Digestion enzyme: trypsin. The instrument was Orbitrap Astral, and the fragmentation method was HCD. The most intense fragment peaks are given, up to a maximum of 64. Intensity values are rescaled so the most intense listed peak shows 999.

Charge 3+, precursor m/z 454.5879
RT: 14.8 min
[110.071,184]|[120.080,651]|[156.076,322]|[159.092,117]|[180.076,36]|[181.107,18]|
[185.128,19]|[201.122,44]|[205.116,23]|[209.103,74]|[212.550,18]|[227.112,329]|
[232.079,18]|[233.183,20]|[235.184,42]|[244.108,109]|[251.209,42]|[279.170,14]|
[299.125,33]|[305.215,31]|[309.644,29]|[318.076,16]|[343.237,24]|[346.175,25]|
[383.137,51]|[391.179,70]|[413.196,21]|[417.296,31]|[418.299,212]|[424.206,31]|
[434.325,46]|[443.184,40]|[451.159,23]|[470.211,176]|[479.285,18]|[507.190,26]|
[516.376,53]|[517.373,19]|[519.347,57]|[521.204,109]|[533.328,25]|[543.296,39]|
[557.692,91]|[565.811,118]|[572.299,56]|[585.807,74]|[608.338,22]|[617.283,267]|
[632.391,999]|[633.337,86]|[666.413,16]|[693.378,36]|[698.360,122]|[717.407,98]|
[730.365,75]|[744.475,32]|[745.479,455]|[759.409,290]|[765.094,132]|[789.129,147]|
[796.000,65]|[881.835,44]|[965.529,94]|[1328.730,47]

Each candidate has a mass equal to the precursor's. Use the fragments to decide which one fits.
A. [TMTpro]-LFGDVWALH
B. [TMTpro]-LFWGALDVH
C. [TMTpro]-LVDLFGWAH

C. Looking at matched b and y ions, we get 2 for A, 2 for B and 10 for C.

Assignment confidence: 99%
Fragment annotation:
  156.076 y1 +H
  227.112 y2 +A
  413.196 y3 +W
  470.211 y4 +G
  617.283 y5 +F
  730.365 y6 +L
  418.299 b1 +[TMTpro]-L
  517.373 b2 +V
  632.391 b3 +D
  745.479 b4 +L
  209.103 y2-H2O
  244.108 internal-GW
  391.179 internal-FGW
  110.071 Imm-H
  120.080 Imm-F
  159.092 Imm-W
  305.215 whole tag